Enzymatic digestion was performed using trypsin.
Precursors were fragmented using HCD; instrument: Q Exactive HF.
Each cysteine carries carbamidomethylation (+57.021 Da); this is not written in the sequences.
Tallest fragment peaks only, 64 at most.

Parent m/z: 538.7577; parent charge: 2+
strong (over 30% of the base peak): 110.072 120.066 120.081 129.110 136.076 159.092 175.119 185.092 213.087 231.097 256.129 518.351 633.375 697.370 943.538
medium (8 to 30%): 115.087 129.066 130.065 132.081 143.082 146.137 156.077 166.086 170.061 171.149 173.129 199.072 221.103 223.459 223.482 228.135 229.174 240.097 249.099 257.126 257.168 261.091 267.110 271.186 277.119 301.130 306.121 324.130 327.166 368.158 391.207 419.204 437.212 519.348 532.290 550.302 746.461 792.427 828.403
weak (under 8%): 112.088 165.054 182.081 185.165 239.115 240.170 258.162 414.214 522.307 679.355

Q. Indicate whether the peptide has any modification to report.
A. No, none to report.

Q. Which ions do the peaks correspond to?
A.
120.066	y1 +T
267.110	b2 +EH
324.130	b3 +G
437.212	b4 +L
550.302	b5 +I
697.370	b6 +F
828.403	b7 +M
231.097	y2-18
249.099	b2-18
306.121	b3-18
419.204	b4-18
532.290	b5-18
679.355	b6-18
239.115	a2
522.307	a5
110.072	immonium H
120.081	immonium F

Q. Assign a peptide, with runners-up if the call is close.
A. EHGLIFMET
Reliability: 0.99

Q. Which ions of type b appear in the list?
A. b2, b3, b4, b5, b6 and b7.

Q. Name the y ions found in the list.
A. y1.

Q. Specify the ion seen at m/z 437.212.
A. m/z 437.212, ion b4, the first 4 residues (EHGL), charge 1+.